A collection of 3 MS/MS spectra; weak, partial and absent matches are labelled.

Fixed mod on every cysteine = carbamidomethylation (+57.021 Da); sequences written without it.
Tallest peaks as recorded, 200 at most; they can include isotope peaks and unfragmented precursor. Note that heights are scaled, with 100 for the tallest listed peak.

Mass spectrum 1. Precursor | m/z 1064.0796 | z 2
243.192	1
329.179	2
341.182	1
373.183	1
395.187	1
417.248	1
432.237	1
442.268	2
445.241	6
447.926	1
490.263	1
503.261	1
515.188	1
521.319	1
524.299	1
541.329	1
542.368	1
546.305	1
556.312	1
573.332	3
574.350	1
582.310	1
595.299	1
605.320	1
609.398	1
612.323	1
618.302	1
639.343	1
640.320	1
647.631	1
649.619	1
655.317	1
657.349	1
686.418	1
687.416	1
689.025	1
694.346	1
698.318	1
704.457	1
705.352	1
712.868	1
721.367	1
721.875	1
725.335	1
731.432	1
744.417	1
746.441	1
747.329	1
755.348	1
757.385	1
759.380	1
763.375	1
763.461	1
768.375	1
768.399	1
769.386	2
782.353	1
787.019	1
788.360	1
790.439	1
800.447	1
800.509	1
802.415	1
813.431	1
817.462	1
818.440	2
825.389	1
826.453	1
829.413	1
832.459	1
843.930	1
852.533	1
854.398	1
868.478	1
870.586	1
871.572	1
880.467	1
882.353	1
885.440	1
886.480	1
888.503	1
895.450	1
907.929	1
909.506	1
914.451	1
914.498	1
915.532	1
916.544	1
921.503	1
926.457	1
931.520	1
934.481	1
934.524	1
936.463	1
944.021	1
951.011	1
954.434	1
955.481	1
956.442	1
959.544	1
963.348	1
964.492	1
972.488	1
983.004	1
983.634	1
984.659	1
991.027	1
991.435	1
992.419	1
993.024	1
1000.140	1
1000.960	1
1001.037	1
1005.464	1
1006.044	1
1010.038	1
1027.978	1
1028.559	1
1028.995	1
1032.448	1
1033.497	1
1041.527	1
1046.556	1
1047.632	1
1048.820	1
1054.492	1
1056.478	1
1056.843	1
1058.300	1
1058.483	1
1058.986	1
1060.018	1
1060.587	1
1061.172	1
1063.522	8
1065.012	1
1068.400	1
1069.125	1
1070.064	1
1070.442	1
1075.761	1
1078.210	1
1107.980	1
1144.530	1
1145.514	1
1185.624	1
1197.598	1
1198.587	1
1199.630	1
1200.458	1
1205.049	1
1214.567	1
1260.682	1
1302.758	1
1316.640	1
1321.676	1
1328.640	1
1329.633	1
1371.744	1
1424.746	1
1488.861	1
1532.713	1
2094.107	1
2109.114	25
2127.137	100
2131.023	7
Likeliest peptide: QVQFHQGFGDLAILKPSNK - about even
Neutral mass: 2126.145 Da
Peaks accounted for:
445.241  y4
503.261  b4
556.312  y5-NH3
573.332  y5
612.323  a5
640.320  b5
686.418  y6
721.367  b13²⁺
721.875  b13²⁺ M+1
744.417  y14²⁺
768.375  b6
769.386  b14-NH3²⁺
825.389  b7
852.533  y8-H2O
886.480  y16²⁺
983.634  y9
991.027  b18²⁺
1144.530  b10
1302.758  y12
1328.640  b12
1329.633  b12 M+1
2127.137  prec

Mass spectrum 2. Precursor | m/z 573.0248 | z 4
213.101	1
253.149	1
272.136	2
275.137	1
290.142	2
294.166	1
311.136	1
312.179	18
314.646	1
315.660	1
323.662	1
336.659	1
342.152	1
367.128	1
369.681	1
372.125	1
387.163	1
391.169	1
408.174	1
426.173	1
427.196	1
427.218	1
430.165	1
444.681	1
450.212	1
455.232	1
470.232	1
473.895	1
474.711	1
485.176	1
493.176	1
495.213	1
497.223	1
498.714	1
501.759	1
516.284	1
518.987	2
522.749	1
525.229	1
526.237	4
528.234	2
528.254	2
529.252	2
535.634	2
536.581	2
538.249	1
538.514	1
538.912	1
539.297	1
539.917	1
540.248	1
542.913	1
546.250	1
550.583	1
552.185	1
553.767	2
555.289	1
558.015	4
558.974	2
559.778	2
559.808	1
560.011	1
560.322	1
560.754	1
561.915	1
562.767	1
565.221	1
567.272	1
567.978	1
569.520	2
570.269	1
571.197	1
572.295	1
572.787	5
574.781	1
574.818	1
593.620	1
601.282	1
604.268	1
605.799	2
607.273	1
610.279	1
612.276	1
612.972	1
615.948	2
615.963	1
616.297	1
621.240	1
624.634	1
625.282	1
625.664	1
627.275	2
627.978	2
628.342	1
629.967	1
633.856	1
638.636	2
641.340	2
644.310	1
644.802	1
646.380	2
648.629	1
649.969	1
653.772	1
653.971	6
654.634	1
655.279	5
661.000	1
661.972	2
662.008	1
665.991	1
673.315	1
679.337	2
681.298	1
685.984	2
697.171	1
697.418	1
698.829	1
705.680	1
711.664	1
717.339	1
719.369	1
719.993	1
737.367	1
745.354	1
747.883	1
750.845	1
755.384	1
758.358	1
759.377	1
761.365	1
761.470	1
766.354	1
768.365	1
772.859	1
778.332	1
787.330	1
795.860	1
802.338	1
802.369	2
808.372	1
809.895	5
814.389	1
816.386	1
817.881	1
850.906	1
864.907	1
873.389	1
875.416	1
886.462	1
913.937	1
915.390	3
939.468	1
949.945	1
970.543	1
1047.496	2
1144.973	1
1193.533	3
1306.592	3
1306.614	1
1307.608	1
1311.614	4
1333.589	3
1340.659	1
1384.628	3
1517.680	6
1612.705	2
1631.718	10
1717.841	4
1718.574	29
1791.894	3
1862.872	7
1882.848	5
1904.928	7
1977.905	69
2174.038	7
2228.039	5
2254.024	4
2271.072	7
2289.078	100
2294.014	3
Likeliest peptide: DRDREPYFDRPSNITDHR - almost certain
Modifications: none
Bonds covered: 12 of 17
From protein: YLP motif-containing protein 1 (Ylpm1, Q9R0I7)
Neutral mass: 2288.070 Da
Peaks accounted for:
272.136  b2
294.166  y2-H2O
312.179  y2
336.659  b5²⁺
369.681  y6-NH3²⁺
387.163  b3
427.196  y3
470.232  y8²⁺
526.237  b4-NH3
528.254  y4
529.252  y4 M+1
540.248  b8²⁺
605.799  y10²⁺
641.340  y5
655.279  b5-NH3
673.315  y16³⁺
679.337  y11²⁺
737.367  y6-H2O
755.384  y6
864.907  y14-H2O²⁺
915.390  b7-NH3
939.468  y8
1333.589  b10-NH3
1340.659  y11-NH3
1517.680  b12-NH3
1631.718  b13-NH3
1862.872  b15
1977.905  b16
2174.038  y17
2289.078  prec

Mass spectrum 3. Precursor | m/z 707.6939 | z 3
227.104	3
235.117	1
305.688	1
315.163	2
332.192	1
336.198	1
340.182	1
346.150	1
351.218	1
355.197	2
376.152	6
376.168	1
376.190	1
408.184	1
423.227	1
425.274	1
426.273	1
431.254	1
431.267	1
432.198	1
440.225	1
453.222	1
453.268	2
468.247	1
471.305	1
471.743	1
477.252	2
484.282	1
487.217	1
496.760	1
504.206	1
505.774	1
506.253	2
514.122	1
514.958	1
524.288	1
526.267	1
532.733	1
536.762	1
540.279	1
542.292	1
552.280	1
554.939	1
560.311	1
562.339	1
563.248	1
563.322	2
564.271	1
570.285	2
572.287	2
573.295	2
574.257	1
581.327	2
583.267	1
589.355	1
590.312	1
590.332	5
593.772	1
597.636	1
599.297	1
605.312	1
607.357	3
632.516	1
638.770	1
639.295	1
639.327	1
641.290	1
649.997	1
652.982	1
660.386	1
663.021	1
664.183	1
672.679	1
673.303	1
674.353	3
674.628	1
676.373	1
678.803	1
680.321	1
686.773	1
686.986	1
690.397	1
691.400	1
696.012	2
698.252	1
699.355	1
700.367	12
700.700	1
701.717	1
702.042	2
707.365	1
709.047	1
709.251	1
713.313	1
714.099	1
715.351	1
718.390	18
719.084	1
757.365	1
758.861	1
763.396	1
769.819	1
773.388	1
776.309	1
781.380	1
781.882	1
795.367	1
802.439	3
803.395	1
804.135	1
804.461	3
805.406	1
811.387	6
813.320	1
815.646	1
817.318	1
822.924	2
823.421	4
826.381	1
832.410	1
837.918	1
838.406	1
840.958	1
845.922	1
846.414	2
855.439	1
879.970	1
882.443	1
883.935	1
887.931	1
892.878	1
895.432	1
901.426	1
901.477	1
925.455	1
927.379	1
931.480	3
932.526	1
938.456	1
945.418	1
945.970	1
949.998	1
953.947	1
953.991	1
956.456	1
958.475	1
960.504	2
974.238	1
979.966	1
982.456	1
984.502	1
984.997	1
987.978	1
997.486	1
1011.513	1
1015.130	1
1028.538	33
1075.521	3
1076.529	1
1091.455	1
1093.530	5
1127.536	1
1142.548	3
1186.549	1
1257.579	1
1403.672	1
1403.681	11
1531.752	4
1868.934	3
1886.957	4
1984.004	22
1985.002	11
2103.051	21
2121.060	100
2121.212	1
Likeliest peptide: HPELLQPYDPEKNEVNAK - almost certain
Modifications: none
Bonds covered: 14 of 17
From protein: Cingulin-like protein 1 (Cgnl1, Q6AW69)
Neutral mass: 2120.060 Da
Peaks accounted for:
227.104  internal PE
235.117  b2
315.163  y3-NH3
332.192  y3
346.150  b3-H2O
355.197  internal PEK
376.152  internal PYD
431.267  y4
477.252  b4
504.206  internal QPYD
505.774  y9-H2O²⁺
506.253  y9-NH3²⁺
542.292  y5-H2O
560.311  y5
562.339  a5
572.287  y10²⁺
581.327  internal PELLQ
590.332  b5
674.353  y6
690.397  a6
691.400  a6 M+1
700.367  b6-H2O
715.351  b12-H2O²⁺
718.390  b6
757.365  y13-H2O²⁺
781.380  b13²⁺
781.882  b13²⁺ M+1
802.439  y7
822.924  y14²⁺
823.421  y14²⁺ M+1
845.922  b14²⁺
895.432  b15²⁺
931.480  y8
960.504  b8-H2O
987.978  b17²⁺
1011.513  y9-NH3
1028.538  y9
1075.521  b9-H2O
1076.529  b9-H2O M+1
1093.530  b9
1403.681  y12
1531.752  y13
1868.934  y16-H2O
1886.957  y16
1984.004  y17
1985.002  y17 M+1
2121.060  prec

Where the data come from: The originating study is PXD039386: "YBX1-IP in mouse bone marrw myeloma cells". The sample derives from Mus musculus. Cell lysis, YBX1 immunoprecipitation, SDS-PAGE, in-gel reduction (DTT), alkylation (iodoacetamide) and trypsin digestion, peptide extraction with acetonitrile/formic acid; LC-MS/MS on Q Exactive HF. Recorded for this sample: material: bone marrow myeloma cells; treatment: immunoprecipitation with anti-YBX1 antibody; extract: YBX1 immunoprecipitate, in-gel trypsin digest. Proteins were digested with trypsin. Spectra were recorded on Q Exactive HF using CID fragmentation.